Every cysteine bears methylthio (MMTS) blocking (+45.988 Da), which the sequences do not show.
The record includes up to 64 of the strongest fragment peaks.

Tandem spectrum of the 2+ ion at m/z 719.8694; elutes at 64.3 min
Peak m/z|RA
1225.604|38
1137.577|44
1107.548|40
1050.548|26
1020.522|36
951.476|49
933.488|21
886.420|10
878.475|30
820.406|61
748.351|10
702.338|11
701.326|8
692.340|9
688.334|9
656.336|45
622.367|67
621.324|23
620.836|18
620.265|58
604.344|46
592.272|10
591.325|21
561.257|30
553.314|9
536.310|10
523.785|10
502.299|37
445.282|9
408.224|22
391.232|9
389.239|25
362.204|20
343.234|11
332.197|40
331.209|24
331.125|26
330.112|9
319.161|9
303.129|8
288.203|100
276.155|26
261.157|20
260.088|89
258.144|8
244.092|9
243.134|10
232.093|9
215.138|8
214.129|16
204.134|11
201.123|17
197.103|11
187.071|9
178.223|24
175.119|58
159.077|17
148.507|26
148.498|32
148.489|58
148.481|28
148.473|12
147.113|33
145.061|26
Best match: GRPEIPLDEEQR
Conf.: probable
Error: +2.1 ppm
Source protein: Histone-lysine N-methyltransferase SETD2 (Setd2, E9Q5F9)
Protein positions: 956-967
Species: Mus musculus
Observed mass: 1437.724 Da
Interpreted peaks: y1 = 175.119 | y10 = 1225.604 | b8 = 878.475 | y4 = 561.257 | b2 = 214.129 | b2-17 = 197.103 | y7 = 886.420 | b5 = 553.314

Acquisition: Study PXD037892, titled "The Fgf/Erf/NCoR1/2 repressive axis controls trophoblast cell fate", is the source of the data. Species sampled: Mus musculus. Protein cleavage by trypsin. Note that fragmentation was by HCD.